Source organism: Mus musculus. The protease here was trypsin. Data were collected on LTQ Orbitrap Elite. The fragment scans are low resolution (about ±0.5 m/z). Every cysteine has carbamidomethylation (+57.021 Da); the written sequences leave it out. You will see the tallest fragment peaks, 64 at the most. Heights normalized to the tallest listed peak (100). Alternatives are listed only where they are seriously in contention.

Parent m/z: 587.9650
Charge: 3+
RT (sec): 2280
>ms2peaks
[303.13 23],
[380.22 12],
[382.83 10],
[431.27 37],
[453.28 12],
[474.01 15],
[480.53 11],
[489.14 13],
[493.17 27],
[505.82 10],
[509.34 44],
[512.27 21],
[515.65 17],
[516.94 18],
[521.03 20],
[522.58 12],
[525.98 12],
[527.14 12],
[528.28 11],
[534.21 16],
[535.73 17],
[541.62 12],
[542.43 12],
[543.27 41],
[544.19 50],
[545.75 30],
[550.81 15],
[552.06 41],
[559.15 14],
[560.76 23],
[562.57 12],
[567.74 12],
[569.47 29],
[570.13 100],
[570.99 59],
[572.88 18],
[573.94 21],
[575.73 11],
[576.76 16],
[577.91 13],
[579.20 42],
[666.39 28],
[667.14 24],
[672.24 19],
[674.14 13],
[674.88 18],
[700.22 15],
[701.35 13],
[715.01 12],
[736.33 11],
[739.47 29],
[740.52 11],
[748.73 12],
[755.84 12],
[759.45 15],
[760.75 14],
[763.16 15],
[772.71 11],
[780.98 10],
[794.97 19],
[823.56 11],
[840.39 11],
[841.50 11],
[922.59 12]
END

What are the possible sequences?
PSTQEPVTYSQLQQR
Confidence: confident

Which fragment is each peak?
ion	m/z
y2	303.13
y3	431.27
y8++	512.27
b5	543.27
y4	544.19
b10++	545.75
y5	672.24
y11++	674.88
y6	759.45
b8	840.39
y7	922.59